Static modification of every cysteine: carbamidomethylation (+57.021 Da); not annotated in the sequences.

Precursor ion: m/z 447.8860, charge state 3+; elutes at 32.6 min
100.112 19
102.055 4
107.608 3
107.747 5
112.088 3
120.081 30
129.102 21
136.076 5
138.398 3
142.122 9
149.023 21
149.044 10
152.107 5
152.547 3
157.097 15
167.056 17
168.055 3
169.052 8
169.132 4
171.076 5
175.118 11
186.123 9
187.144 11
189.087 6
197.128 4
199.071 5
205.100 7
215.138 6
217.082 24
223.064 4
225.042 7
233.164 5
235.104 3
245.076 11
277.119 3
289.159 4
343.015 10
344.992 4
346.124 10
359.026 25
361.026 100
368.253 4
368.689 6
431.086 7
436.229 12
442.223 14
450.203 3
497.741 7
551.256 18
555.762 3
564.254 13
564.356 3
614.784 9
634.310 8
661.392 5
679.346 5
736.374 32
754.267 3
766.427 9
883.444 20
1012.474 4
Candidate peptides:
  LTDEFGKDFNR (confidence 99%)
Modified residues: none; Formula: C59H88N16O20; Calculated monoisotopic mass: 1340.6361 Da; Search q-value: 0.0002; Protein: Heat shock protein 60 (ASPBRDRAFT_47855, A0A1L9U6L5); Location: 503-513; Neutral mass: 1340.636 Da
Explained peaks: E immonium at 102.055, R-NH3 immonium at 112.088, F immonium at 120.081, y1 at 175.118, a2 at 187.144, b2-H2O at 197.128, b2 at 215.138, y2 at 289.159, TDE internal at 346.124, y6(2+) at 368.689, y3 at 436.229, y7(2+) at 442.223, y8-H2O(2+) at 497.741, y4 at 551.256, y9(2+) at 564.254, y10(2+) at 614.784, y5 at 679.346, y6 at 736.374, y7 at 883.444, y8 at 1012.474

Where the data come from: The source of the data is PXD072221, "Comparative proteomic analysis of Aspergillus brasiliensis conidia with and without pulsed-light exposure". Derived from Aspergillus brasiliensis CBS 101740. Conditions of this sample: strain: CBS 101740; material: conidia; treatment: pulsed light; dose: 1.24 J/cm2. Proteins were digested with trypsin. Measured on Q Exactive HF.